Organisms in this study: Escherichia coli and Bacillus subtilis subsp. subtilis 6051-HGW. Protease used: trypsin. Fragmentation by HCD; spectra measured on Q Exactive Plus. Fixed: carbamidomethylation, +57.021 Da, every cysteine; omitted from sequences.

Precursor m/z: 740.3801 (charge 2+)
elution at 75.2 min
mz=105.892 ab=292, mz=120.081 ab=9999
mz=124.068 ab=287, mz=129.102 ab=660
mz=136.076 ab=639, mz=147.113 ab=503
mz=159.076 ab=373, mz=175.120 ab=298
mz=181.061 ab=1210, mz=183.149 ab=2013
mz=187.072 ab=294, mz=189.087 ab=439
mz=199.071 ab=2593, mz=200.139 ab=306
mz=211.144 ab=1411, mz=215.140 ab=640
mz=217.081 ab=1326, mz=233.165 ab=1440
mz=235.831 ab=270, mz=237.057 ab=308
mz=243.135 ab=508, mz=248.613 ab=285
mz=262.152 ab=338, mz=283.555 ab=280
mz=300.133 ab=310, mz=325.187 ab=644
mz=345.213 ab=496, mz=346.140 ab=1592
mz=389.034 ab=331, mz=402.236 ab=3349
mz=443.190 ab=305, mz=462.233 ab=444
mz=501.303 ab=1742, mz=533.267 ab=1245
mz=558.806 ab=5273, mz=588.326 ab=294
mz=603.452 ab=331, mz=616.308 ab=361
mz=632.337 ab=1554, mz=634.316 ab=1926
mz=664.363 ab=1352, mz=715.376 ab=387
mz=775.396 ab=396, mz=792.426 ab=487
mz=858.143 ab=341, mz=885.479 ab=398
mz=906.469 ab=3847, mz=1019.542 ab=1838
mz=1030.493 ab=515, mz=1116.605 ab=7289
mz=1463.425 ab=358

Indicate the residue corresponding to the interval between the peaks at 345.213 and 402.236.
The spacing of 57.023 matches glycine (G), whose residue mass is 57.021.

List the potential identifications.
ESFPLNQYVGPTK
Certainty: 0.99

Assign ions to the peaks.
y1 = 147.113, y3 = 345.213, y4 = 402.236, y5 = 501.303, y6 = 664.363, y7 = 792.426, y8 = 906.469, y10 = 1116.605, y10²⁺ = 558.806, y11²⁺ = 632.337, b2 = 217.081, y1-H2O = 129.102, y7-NH3 = 775.396, b2-H2O = 199.071, b3-H2O = 346.140, b4-H2O = 443.190, a2 = 189.087, int. PL-CO = 183.149, int. PL = 211.144, int. PLN = 325.187, int. PLNQY = 616.308, int. PLNQYV = 715.376, immonium F = 120.081, immonium Y = 136.076

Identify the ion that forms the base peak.
Peak at m/z 120.081, assigned immonium F: the immonium ion of phenylalanine.